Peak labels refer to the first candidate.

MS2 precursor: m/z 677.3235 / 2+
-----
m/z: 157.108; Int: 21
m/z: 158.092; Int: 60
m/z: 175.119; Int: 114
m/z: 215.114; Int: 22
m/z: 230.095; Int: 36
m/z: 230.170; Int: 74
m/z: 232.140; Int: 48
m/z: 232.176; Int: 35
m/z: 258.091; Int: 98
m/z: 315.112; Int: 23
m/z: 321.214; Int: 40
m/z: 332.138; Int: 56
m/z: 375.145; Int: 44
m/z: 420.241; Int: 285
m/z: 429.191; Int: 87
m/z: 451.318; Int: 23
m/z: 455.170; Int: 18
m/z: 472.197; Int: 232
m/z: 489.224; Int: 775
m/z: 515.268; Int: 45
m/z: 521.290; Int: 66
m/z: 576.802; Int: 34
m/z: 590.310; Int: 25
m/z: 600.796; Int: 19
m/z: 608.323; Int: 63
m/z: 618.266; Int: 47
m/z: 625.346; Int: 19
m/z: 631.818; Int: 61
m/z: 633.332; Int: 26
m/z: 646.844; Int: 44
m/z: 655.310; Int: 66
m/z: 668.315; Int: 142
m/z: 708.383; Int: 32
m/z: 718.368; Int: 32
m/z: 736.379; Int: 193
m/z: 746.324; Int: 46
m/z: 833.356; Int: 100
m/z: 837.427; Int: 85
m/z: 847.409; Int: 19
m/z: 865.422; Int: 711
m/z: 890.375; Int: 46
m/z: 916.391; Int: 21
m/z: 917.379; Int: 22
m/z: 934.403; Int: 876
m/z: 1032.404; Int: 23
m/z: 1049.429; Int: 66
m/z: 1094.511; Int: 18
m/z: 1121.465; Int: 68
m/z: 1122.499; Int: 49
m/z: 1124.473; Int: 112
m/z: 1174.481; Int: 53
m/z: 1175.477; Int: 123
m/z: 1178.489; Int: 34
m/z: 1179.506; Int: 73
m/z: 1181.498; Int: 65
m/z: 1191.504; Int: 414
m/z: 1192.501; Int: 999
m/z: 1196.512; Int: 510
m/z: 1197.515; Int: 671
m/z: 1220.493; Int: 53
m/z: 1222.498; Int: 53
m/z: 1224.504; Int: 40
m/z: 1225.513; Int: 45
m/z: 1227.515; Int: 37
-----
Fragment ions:
y1 +R: 175.119
y2 +G: 232.140
y4 +PC[Carbamidomethyl]: 489.224
y5 +E: 618.266
y6 +Q: 746.324
y7 +S: 833.356
y8 +T: 934.403
b1 +[TMTpro]-D: 420.241
b2 +T: 521.290
b3 +S: 608.323
b4 +Q: 736.379
b5 +E: 865.422
b7 +PC[Carbamidomethyl]: 1122.499
y1-H2O: 157.108
y1-NH3: 158.092
y2-NH3: 215.114
y3-NH3: 375.145
y4-NH3: 472.197
y8-H2O: 916.391
y8-NH3: 917.379
b3-H2O: 590.310
b4-H2O: 718.368
b5-H2O: 847.409
a4: 708.383
a5: 837.427
a7: 1094.511
p-H2O++: 668.315
internal PC[Carbamidomethyl]-CO: 230.095
internal PC[Carbamidomethyl]: 258.091
internal PC[Carbamidomethyl]G: 315.112
Assignment: [TMTpro]-DTSQEPC[Carbamidomethyl]GR
Confidence: 0.99
Modifications: a TMTpro tag on the N-terminus and carbamidomethylation on C7
Molecular formula: C47[13C]7H89N15[15N]2O21S
Share of listed intensity explained: 51%
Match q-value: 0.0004
Taxon: Mus musculus
Neutral mass: 1352.632 Da

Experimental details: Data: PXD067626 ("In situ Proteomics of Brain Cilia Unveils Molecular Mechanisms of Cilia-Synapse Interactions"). The sample analysed here came from Mus musculus. The sample: extract: streptavidin-enriched biotinylated proteins; fraction: fraction 1. The enzyme used for digestion was trypsin. Fragmentation: HCD.